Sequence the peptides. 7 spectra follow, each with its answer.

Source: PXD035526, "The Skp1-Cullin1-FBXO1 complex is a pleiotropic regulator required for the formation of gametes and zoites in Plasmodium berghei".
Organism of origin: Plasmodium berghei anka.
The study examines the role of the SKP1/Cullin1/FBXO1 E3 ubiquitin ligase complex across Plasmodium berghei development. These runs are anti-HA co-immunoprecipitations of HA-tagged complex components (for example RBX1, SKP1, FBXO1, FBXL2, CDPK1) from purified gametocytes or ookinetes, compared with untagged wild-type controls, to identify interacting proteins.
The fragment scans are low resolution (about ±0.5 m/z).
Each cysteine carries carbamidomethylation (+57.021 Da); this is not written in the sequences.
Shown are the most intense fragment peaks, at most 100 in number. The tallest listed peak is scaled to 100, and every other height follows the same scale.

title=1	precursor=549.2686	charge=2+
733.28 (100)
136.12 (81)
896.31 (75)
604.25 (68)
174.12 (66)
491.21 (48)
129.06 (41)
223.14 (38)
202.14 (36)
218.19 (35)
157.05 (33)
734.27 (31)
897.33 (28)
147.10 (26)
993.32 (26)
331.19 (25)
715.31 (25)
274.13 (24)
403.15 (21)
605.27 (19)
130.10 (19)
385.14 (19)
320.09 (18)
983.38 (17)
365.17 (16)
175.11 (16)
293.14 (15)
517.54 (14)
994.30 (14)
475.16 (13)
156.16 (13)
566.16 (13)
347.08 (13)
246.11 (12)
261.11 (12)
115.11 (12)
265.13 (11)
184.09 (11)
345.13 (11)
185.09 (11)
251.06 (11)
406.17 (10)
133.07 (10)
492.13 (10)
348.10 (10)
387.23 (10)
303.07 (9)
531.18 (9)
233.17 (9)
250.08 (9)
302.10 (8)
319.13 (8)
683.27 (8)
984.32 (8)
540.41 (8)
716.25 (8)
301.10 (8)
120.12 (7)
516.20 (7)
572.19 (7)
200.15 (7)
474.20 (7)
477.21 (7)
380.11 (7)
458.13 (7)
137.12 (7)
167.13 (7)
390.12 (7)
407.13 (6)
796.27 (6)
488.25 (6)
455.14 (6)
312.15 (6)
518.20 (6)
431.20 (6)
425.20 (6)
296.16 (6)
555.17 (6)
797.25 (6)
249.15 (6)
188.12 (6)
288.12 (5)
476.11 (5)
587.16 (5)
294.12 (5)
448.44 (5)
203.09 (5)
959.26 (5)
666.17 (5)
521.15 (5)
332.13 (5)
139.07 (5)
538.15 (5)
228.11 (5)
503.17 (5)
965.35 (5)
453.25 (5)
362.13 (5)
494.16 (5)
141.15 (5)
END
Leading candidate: NSYELCIAK
How sure: 0.99
Assignments: 129.06 y_1-H2O, 136.12 immonium Y, 147.10 y_1, 174.12 a_2, 184.09 b_2-H2O, 200.15 y_2-H2O, 202.14 b_2, 218.19 y_2, 246.11 y_4^2, 331.19 y_3, 347.08 b_3-H2O, 365.17 b_3, 474.20 y_4-NH3, 477.21 b_4-NH3, 491.21 y_4, 492.13 y_4+i, 494.16 b_4, 604.25 y_5, 605.27 y_5+i, 715.31 y_6-H2O, 733.28 y_6, 734.27 y_6+i, 896.31 y_7, 897.33 y_7+i, 965.35 y_8-H2O, 983.38 y_8, 984.32 y_8+i

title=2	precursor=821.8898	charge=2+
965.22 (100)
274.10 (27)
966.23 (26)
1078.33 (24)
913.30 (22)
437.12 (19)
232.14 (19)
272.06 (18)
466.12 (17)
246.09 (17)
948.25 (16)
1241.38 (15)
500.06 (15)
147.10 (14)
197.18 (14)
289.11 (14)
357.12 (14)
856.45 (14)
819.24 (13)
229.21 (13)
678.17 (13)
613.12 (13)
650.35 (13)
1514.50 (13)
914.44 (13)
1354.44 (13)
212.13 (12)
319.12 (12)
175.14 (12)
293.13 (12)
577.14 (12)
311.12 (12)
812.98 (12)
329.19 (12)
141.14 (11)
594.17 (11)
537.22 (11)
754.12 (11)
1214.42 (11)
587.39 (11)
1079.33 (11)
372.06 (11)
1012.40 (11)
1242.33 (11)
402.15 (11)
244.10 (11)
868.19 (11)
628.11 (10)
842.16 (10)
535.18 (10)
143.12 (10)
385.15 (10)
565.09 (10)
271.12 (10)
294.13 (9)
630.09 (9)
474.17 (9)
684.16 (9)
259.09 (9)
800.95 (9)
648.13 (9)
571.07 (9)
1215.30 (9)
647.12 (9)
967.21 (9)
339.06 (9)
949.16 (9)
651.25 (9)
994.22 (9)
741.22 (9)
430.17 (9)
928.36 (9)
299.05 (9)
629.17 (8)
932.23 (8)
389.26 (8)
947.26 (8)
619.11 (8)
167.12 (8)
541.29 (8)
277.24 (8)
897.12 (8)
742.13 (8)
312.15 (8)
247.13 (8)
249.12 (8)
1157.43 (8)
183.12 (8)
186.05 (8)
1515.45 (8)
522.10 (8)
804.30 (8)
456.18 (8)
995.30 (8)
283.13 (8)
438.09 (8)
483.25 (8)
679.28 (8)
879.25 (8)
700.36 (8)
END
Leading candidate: KCLYLPNCQFGDK
How sure: 0.99
Assignments: 147.10 y_1, 289.11 b_2, 319.12 y_3, 402.15 b_3, 466.12 y_4, 483.25 y_8^2, 537.22 a_4, 565.09 b_4, 577.14 y_5-NH3, 594.17 y_5, 678.17 b_5, 679.28 b_5+i, 754.12 y_6, 812.98 p-H2O^2, 868.19 y_7, 947.26 y_8-H2O, 948.25 y_8-NH3, 949.16 y_8-NH3+i, 965.22 y_8, 966.23 y_8+i, 1078.33 y_9, 1079.33 y_9+i, 1241.38 y_10, 1242.33 y_10+i, 1354.44 y_11, 1514.50 y_12, 1515.45 y_12+i

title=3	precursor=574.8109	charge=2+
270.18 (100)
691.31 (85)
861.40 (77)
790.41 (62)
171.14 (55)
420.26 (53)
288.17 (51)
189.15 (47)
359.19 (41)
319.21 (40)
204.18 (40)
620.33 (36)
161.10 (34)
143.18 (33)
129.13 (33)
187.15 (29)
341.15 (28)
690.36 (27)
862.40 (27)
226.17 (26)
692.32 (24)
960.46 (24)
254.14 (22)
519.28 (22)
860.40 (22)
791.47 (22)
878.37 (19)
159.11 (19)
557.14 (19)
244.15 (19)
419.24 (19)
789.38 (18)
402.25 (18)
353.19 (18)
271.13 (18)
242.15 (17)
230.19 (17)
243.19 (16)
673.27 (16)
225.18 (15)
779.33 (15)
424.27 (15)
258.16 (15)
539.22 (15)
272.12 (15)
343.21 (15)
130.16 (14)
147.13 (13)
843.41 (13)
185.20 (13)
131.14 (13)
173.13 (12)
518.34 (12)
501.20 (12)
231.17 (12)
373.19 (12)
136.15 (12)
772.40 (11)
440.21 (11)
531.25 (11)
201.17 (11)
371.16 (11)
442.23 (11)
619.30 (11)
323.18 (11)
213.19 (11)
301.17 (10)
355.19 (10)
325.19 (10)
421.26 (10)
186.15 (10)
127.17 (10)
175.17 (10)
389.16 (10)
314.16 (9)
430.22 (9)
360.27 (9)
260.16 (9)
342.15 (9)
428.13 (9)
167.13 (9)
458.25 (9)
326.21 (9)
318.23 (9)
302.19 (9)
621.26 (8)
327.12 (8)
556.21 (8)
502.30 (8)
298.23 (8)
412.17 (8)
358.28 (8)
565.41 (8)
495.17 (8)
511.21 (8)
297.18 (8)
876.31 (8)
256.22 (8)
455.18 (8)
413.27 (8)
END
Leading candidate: TSVAVATVTN[Deamidated]GK
How sure: 0.99
Assignments: 129.13 y_1-H2O, 147.13 y_1, 161.10 a_2, 171.14 b_2-H2O, 187.15 y_2-NH3, 189.15 b_2, 204.18 y_2, 260.16 a_3, 270.18 b_3-H2O, 288.17 b_3, 301.17 y_3-H2O, 319.21 y_3, 341.15 b_4-H2O, 359.19 b_4, 360.27 b_4+i, 402.25 y_4-H2O, 420.26 y_4, 421.26 y_4+i, 430.22 a_5, 440.21 b_5-H2O, 458.25 b_5, 519.28 y_5, 620.33 y_6, 621.26 y_6+i, 691.31 y_7, 692.32 y_7+i, 772.40 y_8-H2O, 790.41 y_8, 791.47 y_8+i, 843.41 y_9-H2O, 861.40 y_9, 862.40 y_9+i, 960.46 y_10

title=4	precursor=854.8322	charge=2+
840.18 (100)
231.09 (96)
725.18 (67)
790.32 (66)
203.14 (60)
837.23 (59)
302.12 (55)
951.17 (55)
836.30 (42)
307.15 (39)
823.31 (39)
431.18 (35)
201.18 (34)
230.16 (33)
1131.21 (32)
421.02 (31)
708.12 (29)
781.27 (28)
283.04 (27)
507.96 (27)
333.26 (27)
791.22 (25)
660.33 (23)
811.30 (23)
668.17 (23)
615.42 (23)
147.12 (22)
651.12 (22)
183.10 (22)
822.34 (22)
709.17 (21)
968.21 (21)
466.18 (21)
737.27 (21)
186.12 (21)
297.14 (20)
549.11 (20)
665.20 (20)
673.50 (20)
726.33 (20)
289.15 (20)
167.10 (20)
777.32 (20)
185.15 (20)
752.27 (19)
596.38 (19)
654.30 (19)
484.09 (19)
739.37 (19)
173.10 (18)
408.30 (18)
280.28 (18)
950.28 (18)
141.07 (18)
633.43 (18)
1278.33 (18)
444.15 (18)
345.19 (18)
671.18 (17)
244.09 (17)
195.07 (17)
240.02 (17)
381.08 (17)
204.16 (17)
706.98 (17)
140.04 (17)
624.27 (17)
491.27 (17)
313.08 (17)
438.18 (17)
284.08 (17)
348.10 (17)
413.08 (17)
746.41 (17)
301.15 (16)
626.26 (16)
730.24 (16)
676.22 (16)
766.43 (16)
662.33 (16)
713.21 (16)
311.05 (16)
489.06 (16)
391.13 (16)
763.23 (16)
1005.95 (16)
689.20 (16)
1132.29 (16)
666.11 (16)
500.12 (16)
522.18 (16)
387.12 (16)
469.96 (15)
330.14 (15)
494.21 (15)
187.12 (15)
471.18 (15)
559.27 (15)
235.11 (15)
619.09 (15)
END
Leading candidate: TEAEFYQN[Deamidated]GCSNCK
How sure: 0.99
Assignments: 147.12 y_1, 203.14 a_2, 231.09 b_2, 289.15 y_2-H2O, 302.12 b_3, 307.15 y_2, 413.08 b_4-H2O, 421.02 y_3, 431.18 b_4, 507.96 y_4, 651.12 y_5-NH3, 668.17 y_5, 708.12 y_6-NH3, 713.21 a_6, 725.18 y_6, 726.33 y_6+i, 840.18 y_7, 968.21 y_8, 1131.21 y_9, 1132.29 y_9+i, 1278.33 y_10

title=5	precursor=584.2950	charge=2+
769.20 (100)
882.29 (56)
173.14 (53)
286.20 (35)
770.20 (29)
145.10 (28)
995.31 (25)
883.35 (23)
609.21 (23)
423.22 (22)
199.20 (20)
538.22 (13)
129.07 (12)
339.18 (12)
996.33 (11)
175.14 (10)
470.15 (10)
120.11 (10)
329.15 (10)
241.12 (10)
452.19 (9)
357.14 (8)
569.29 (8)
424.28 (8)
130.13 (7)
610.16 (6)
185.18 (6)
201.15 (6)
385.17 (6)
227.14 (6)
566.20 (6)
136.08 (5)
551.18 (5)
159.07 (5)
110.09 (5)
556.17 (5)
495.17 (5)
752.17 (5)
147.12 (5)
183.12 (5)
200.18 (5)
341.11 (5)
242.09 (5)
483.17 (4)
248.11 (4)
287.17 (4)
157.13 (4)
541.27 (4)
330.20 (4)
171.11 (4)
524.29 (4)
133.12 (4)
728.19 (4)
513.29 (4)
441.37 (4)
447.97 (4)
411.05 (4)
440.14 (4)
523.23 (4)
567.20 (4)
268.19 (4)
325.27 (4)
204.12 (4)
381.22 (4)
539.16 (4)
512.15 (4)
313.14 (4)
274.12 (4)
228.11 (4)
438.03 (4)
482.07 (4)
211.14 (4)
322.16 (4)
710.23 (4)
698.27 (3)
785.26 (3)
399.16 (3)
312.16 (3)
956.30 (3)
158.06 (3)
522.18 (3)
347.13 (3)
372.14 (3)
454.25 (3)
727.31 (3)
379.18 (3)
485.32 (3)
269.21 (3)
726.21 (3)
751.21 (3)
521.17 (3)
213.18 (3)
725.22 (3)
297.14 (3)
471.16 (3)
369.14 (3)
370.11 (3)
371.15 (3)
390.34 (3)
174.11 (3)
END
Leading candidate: TALICADTFR
How sure: 0.99
Assignments: 120.11 immonium F, 145.10 a_2, 173.14 b_2, 175.14 y_1, 268.19 b_3-H2O, 286.20 b_3, 322.16 y_2, 381.22 b_4-H2O, 399.16 b_4, 423.22 y_3, 424.28 y_3+i, 538.22 y_4, 539.16 y_4+i, 541.27 b_5-H2O, 609.21 y_5, 610.16 y_5+i, 727.31 b_7-H2O, 769.20 y_6, 770.20 y_6+i, 882.29 y_7, 883.35 y_7+i, 995.31 y_8, 996.33 y_8+i

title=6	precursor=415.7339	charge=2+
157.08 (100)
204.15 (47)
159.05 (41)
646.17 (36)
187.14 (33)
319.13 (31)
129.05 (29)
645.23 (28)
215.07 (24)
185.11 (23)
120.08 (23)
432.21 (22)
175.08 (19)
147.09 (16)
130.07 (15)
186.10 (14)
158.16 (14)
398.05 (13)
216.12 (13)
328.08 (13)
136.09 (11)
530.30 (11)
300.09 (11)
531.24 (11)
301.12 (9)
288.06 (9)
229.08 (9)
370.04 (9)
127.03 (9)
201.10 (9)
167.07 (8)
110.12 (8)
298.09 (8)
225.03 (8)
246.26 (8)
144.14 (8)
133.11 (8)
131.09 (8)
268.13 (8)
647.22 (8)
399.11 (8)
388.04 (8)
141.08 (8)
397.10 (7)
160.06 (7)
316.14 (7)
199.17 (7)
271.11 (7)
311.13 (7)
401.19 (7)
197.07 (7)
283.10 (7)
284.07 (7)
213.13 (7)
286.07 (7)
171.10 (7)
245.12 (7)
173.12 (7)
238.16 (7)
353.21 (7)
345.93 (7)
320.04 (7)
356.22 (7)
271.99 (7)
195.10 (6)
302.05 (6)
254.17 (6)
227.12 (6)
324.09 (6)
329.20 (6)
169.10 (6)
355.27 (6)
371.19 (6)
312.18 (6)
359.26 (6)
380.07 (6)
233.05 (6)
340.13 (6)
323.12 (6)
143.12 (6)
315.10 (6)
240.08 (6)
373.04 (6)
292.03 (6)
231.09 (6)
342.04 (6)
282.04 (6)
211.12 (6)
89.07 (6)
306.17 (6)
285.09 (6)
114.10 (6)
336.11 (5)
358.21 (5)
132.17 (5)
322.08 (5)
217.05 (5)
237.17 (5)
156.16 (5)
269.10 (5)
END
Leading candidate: AIDVLN[Deamidated]GK
How sure: 0.99
Assignments: 129.05 y_1-H2O, 147.09 y_1, 157.08 a_2, 167.07 b_2-H2O, 185.11 b_2, 204.15 y_2, 300.09 b_3, 319.13 y_3, 432.21 y_4, 531.24 y_5, 646.17 y_6, 647.22 y_6+i

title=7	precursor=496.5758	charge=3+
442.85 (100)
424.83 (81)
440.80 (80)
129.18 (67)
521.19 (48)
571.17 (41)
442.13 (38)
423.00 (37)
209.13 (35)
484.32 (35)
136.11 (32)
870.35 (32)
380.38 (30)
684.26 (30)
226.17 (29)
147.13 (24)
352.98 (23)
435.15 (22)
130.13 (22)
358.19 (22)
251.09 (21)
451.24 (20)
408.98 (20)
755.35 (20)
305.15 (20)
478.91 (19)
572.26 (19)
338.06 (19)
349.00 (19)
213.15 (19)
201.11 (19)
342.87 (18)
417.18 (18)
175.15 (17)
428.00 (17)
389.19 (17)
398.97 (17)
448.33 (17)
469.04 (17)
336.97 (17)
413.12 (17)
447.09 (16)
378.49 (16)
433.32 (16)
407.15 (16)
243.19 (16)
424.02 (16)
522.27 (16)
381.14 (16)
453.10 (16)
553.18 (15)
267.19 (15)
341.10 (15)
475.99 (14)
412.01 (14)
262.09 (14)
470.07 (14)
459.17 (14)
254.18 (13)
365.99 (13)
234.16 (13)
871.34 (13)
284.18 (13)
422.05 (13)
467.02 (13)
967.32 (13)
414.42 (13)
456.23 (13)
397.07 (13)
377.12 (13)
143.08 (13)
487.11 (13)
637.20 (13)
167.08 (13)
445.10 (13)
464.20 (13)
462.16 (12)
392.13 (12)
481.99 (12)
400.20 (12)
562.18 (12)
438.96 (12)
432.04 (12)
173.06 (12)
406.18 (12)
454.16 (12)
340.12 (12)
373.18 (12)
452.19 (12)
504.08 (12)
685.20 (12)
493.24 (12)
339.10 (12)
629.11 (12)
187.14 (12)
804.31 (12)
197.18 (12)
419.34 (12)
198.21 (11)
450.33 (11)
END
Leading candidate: NKDYPN[Deamidated]AIEHASK
How sure: 0.99
Assignments: 129.18 y_1-H2O, 136.11 immonium Y, 147.13 y_1, 234.16 y_2, 243.19 b_2, 305.15 y_3, 340.12 b_3-H2O, 342.87 y_6^2, 378.49 y_7^2, 442.13 y_4, 459.17 b_8^2, 484.32 y_9^2, 521.19 b_4, 522.27 b_4+i, 571.17 y_5, 572.26 y_5+i, 684.26 y_6, 685.20 y_6+i, 755.35 y_7, 804.31 b_7, 870.35 y_8, 871.34 y_8+i, 967.32 y_9